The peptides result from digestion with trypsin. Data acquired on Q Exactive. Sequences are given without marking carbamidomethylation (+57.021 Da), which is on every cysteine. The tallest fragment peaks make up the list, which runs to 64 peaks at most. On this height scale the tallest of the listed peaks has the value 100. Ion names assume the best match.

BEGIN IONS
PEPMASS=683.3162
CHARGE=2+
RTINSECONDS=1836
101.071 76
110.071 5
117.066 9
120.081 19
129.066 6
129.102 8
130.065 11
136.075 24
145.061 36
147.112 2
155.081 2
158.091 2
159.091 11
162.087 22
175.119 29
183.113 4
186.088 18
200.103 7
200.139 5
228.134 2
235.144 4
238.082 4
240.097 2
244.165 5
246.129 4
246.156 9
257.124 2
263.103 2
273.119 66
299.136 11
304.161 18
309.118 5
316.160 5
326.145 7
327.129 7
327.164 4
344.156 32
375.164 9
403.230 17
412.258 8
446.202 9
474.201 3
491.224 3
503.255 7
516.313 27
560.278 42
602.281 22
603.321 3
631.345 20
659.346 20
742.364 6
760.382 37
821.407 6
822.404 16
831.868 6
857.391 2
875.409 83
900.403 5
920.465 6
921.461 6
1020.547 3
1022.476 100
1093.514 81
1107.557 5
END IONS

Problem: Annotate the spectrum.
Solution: 175.119 = y1+, 304.161 = y2+, 403.230 = y3+, 516.313 = y4+, 631.345 = y5+, 760.382 = y6+, 875.409 = y7+, 1022.476 = y8+, 1093.514 = y9+, 145.061 = b2+, 273.119 = b3+, 344.156 = b4+, 491.224 = b5+, 158.091 = y1-NH3+, 857.391 = y7-H2O+, 602.281 = y10-H2O++, 326.145 = b4-H2O+, 327.129 = b4-NH3+, 474.201 = b5-NH3+, 117.066 = a2+, 316.160 = a4+, 186.088 = internal-GQ, 200.103 = internal-QA, 257.124 = internal-GQA, 263.103 = internal-FD, 101.071 = immonium Q, 120.081 = immonium F

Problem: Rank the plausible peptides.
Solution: SGQAFDEDLVER [confident, 99%]